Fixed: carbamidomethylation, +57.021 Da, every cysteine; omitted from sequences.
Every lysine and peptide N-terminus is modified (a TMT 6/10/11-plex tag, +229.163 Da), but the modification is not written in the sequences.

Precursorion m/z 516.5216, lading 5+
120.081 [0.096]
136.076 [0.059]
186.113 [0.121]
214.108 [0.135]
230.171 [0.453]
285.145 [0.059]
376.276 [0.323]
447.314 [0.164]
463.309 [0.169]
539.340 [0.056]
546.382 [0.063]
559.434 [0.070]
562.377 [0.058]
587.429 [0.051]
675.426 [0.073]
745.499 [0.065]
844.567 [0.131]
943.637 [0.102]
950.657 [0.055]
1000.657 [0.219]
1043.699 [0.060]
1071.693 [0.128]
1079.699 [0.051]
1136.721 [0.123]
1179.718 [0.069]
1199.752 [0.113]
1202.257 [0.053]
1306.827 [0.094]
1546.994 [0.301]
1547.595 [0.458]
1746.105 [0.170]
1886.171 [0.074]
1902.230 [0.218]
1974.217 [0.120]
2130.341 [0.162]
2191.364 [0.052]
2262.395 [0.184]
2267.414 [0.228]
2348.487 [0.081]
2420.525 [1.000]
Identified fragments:
intact tag 230.171
y1+ 376.276
y2+ 463.309
y3+ 562.377
b3+ 745.499
b4+ 844.567
b5+ 943.637
b6+ 1000.657
a7+ 1043.699
b7+ 1071.693
y6+ 1179.718
b8+ 1199.752
b12+ 1886.171
y14+ 2191.364
Candidate: GTKVVGAQSLKEMVSK
Probability: 99%
Formula: C103[13C]16H208N24[15N]4O31S
Matched intensity: 32%
Bond coverage: 12 of 15
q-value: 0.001
From protein: 6-phosphogluconate dehydrogenase, decarboxylating (PGD, P52209)

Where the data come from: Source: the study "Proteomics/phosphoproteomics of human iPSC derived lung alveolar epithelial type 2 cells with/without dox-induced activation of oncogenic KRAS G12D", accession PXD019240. The sample derives from Homo sapiens. Human iPSC-derived alveolar epithelial type 2 cells (iAEC2s) engineered with a doxycycline-inducible oncogenic KRAS G12D cassette were used to model the earliest events of lung adenocarcinoma initiation. Dox-exposed and vehicle-exposed cells were compared by TMT-labelled deep proteomics and phosphoproteomics; all eight samples were pooled in one TMT set, so every run holds both conditions. The sample: strain: iPSC line with NKX2-1 GFP and SFTPC tdTomato reporters; material: iPSC-derived alveolar epithelial type 2 cells; genotype: doxycycline-inducible KRAS G12D in AAVS1; extract: whole proteome; tmt mix: doxycycline vs vehicle. Digested with trypsin. MS used: Q Exactive HF-X. Charge deconvolution was applied to those fragments whose charge was readable.